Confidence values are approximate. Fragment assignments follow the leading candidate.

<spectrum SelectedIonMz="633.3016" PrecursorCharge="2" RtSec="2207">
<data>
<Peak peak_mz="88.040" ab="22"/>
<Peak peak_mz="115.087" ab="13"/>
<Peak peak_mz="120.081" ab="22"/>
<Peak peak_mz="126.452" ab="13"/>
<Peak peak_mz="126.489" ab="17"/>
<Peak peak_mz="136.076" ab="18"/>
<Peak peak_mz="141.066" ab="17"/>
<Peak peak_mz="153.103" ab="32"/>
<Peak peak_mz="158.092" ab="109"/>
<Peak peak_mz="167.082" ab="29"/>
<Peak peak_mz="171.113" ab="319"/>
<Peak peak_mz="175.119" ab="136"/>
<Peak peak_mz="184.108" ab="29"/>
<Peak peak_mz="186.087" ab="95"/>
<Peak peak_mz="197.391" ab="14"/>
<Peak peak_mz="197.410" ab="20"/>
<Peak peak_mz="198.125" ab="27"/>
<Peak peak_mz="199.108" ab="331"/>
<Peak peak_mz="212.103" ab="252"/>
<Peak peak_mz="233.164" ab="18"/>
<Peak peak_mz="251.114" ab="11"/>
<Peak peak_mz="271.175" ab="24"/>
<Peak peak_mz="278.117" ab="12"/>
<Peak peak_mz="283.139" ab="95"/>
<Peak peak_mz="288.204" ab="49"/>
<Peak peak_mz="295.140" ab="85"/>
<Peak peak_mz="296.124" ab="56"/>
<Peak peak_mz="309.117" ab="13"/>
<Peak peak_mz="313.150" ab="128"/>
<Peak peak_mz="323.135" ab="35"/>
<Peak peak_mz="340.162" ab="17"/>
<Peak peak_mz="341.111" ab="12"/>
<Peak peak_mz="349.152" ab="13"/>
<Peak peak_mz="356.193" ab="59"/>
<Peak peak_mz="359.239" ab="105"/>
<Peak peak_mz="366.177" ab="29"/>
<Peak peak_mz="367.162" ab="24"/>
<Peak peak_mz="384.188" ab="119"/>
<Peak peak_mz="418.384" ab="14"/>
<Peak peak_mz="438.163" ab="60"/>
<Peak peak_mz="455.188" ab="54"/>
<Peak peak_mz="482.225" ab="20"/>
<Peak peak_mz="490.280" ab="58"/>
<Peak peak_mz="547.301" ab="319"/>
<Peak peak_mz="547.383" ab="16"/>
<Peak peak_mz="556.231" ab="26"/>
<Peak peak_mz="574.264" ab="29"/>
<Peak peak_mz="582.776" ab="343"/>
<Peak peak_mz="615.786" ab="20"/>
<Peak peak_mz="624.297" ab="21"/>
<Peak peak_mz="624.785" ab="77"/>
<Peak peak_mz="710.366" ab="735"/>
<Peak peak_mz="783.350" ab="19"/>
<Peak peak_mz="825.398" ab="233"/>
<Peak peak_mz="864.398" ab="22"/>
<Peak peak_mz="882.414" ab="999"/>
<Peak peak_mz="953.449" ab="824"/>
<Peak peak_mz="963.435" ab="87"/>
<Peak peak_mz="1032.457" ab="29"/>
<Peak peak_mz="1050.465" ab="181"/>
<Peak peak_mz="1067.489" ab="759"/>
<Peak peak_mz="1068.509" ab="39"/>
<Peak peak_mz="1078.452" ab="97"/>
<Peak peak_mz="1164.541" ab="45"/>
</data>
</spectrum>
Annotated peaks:
y1	175.119
y2	288.204
y3	359.239
y4	490.280
y5	547.301
y6	710.366
y7	825.398
y8	882.414
y9	953.449
y10	1067.489
y11	1164.541
y11^2	582.776
b2	199.108
b3	313.150
b4	384.188
b6	556.231
y1-NH3	158.092
y2-NH3	271.175
y8-H2O	864.398
y10-NH3	1050.465
y11-NH3^2	574.264
b3-H2O	295.140
b3-NH3	296.124
b4-H2O	366.177
b4-NH3	367.162
a2	171.113
a4	356.193
prec-H2O^2	624.297
prec-NH3^2	624.785
internal PN-CO	184.108
internal NA	186.087
internal PN	212.103
internal PNA	283.139
internal PNAG	340.162
internal PNAGD	455.188
immonium D	88.040
immonium Y	136.076
ID: TPNAGDYGMALR
Estimated probability: 0.99
Runners-up: -
PTMs: none | Formula: C53H84N16O18S | Bonds covered: 11 of 11 | From protein: Uncharacterized protein (SMACR_02786, A0A8S9A0Z6)

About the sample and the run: Material from Sordaria macrospora was analysed. Conditions of this sample: strain: R19027 (wild type); genotype: wild type; genome: PRJNA391581; material: mycelium; time: 7 days; medium: BMM liquid medium; method: trypsin digestion, pH 8. Proteins were digested with trypsin.